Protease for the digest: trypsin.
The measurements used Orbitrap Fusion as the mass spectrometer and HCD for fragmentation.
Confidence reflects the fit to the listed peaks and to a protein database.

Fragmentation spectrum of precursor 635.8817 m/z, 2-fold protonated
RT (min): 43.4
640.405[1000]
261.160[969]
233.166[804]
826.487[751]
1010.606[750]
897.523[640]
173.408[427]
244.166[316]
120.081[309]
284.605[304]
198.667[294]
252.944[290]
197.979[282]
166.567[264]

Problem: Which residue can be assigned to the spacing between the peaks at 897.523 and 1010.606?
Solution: Between the peaks lies a gap of 113.083, matching leucine or isoleucine (L/I), for which the residue mass is 113.084.

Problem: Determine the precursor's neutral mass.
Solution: 1269.749 Da, obtained as 2 × (m/z − 1.00728).

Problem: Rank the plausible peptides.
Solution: IFLAWPVSLPK 99%

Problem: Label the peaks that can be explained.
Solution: 244.166 is y2, 640.405 is y6, 826.487 is y7, 897.523 is y8, 1010.606 is y9, 261.160 is b2, 233.166 is a2, 120.081 is Imm-F

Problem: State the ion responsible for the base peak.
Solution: What appears at m/z 640.405 is y6, namely the last 6 residues (PVSLPK), charge 1+.